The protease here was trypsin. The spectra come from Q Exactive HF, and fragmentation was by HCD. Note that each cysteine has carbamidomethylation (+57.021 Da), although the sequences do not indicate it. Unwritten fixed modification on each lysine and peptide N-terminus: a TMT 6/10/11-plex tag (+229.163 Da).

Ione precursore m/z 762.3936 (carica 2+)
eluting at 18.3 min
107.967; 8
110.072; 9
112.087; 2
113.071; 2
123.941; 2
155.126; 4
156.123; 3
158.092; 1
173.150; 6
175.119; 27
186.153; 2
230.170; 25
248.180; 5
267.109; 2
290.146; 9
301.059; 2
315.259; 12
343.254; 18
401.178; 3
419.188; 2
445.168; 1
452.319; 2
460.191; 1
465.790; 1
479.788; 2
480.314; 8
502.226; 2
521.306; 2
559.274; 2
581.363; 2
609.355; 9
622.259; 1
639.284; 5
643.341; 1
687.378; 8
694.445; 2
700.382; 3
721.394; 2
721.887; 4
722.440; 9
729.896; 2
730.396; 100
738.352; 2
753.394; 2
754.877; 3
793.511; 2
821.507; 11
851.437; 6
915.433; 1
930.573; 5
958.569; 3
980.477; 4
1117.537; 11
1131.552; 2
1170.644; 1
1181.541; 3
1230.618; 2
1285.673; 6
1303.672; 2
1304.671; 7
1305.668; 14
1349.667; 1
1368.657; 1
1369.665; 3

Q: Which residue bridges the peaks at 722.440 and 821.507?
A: The residue matching the gap of 99.067 is valine (V), residue mass 99.068.

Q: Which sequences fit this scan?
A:
- IHELVHM(ox)EDR (confident, 99%)

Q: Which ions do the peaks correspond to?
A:
175.119 y1
290.146 y2
419.188 y3
915.433 y7
1181.541 y9
343.254 b1
480.314 b2
609.355 b3
722.440 b4
821.507 b5
958.569 b6
479.788 b6++
1349.667 b9
158.092 y1-NH3
401.178 y3-H2O
502.226 y4-CH4SO
639.284 y5-CH4SO
738.352 y6-CH4SO
851.437 y7-CH4SO
980.477 y8-CH4SO
1117.537 y9-CH4SO
1170.644 b8-CH4SO
1285.673 b9-CH4SO
315.259 a1
452.319 a2
581.363 a3
694.445 a4
793.511 a5
930.573 a6
730.396 precursor-CH4SO++
753.394 precursor-H2O++
110.072 imm(H)
112.087 imm(R-NH3)
230.170 whole tag

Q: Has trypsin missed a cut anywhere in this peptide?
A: No missed sites.

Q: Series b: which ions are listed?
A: b1, b2, b3, b4, b5, b6 and b9.

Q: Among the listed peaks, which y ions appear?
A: y1, y2, y3, y7 and y9.